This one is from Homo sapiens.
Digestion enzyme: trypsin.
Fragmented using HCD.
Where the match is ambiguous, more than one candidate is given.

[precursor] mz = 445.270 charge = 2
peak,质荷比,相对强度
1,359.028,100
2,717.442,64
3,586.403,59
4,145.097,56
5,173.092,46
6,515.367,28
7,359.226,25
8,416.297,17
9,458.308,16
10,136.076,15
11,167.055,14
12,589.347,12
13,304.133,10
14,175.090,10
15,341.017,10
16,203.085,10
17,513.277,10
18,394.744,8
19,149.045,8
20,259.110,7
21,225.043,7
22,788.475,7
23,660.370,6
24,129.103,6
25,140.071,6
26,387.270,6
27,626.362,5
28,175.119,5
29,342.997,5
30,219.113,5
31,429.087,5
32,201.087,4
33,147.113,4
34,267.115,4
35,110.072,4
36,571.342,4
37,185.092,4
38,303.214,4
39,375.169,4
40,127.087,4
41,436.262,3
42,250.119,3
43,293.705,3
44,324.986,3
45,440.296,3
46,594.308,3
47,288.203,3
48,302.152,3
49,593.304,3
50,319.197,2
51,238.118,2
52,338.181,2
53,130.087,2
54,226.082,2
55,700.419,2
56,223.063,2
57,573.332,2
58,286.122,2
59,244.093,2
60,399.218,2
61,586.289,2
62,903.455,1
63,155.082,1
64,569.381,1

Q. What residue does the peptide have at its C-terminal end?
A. K, that is, lysine.

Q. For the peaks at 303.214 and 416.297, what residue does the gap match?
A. Measured gap 113.083 versus residue mass 113.084: a match to leucine or isoleucine (L/I).

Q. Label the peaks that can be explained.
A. 147.113: y1 +K | 303.214: y2 +R | 416.297: y3 +L | 515.367: y4 +V | 586.403: y5 +A | 293.705: y5++ | 717.442: y6 +M | 359.226: y6++ | 788.475: y7 +A | 394.744: y7++ | 173.092: b2 +TA | 304.133: b3 +M | 375.169: b4 +A | 129.103: y1-H2O | 130.087: y1-NH3 | 569.381: y5-NH3 | 700.419: y6-NH3 | 155.082: b2-H2O | 286.122: b3-H2O | 145.097: a2 | 436.262: prec-H2O++ | 175.090: int AM-CO | 203.085: int AM | 302.152: int MAV | 440.296: int AVLR

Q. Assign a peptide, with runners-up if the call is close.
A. TAMAVLRK (prob. 99%)

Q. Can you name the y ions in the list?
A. y1, y2, y3, y4, y5, y6 and y7.